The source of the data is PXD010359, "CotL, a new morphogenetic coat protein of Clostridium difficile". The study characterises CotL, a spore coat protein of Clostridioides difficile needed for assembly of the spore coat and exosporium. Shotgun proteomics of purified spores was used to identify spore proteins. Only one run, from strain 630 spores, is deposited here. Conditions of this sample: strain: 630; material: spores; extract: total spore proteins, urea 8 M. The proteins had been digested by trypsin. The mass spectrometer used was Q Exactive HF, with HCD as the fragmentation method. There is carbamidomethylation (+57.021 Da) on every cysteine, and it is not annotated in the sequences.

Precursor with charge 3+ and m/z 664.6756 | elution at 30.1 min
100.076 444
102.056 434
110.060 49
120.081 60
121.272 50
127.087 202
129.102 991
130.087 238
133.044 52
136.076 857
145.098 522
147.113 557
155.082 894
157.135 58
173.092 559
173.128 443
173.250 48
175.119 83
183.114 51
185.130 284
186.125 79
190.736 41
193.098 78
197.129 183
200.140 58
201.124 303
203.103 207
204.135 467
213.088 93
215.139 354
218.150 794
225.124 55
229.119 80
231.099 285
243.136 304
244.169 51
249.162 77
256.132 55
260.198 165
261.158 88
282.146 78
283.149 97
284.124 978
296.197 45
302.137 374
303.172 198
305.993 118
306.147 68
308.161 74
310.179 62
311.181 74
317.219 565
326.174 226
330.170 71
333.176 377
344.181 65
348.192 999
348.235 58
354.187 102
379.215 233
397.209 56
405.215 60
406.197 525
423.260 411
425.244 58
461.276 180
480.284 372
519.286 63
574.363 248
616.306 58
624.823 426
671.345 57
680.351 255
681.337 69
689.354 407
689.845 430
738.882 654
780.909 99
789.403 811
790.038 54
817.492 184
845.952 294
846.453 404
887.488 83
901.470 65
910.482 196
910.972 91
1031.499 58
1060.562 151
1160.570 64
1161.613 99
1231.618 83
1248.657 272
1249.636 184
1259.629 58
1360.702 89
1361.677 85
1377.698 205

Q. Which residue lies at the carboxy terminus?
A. The residue is lysine (K).

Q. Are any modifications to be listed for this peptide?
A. None to report.

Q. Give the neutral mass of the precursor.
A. Mass (neutral) 1991.005 Da, computed as (m/z − 1.00728) × 3.

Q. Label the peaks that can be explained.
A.
147.113	y1 +K
218.150	y2 +A
333.176	y3 +D
461.276	y4 +K
574.363	y5 +L
817.492	y7 +KD
1060.562	y9 +NE
1161.613	y10 +T
1248.657	y11 +S
624.823	y11^2
1377.698	y12 +E
689.354	y12^2
738.882	y13^2 +V
789.403	y14^2 +T
845.952	y15^2 +L
910.482	y16^2 +E
173.092	b2 +AT
302.137	b3 +E
129.102	y1-H2O
130.087	y1-NH3
200.140	y2-H2O
201.124	y2-NH3
1231.618	y11-NH3
616.306	y11-NH3^2
680.351	y12-H2O^2
901.470	y16-H2O^2
155.082	b2-H2O
284.124	b3-H2O
397.209	b4-H2O
145.098	a2
197.129	LT-H2O internal
203.103	TE-CO internal
213.088	TE-H2O internal
215.139	LT internal
225.124	EL-H2O internal
229.119	VE internal
231.099	TE internal
243.136	EL internal
326.174	TEL-H2O internal
330.170	TVE internal
344.181	TEL internal
102.056	imm E
846.453	y15^2 M+1

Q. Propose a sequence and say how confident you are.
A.
* ATELTVESTNEKDLKDAK (prob. 0.99)

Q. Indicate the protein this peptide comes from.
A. Cell wall binding protein cwp2 (cwp2, Q183M5), residues 297 to 314.